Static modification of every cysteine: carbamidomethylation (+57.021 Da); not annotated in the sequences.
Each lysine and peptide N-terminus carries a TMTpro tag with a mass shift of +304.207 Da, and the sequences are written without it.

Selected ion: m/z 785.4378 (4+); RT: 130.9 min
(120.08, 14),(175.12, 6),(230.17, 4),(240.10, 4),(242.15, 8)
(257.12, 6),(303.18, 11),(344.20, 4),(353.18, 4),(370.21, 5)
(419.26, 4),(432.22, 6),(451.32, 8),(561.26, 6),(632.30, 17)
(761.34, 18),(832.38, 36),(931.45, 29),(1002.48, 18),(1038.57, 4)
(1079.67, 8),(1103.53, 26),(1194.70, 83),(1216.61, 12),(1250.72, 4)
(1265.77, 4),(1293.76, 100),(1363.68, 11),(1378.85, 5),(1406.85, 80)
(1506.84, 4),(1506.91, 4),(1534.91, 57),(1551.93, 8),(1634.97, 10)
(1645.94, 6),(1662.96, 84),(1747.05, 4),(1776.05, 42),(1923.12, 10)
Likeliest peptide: NLDKDVLQQLFLTAVAEAEEQR
Confidence: 99%
Formula: C126[13C]14H230N32[15N]4O44
Theoretical neutral mass: 3137.7218 Da
Precursor mass error: +0.1 ppm
Share of listed intensity explained: 94%
Bonds covered: 19 of 21
Organism: Mus musculus
Observed mass: 3137.722 Da
Stretches of unproven order: L2-K4
Explained peaks: 120.08: imm F, 175.12: y1, 242.15: internal LQ, 257.12: internal QQ, 303.18: y2, 370.21: internal LQQ, 419.26: b1, 432.22: y3, 561.26: y4, 632.30: y5, 761.34: y6, 832.38: y7, 931.45: y8, 1002.48: y9, 1079.67: b4, 1103.53: y10, 1194.70: b5, 1216.61: y11, 1265.77: a6, 1293.76: b6, 1363.68: y12, 1378.85: a7, 1406.85: b7, 1506.91: a8, 1534.91: b8, 1634.97: a9, 1645.94: b9-NH3, 1662.96: b9, 1776.05: b10, 1923.12: b11

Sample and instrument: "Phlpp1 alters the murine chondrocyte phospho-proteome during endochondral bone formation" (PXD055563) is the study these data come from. Taxonomy: Mus musculus. The sample: material: chondrocytes; extract: total protein (unenriched); fraction: 11. Proteolysis was carried out with trypsin. Instrument = Orbitrap Fusion Lumos.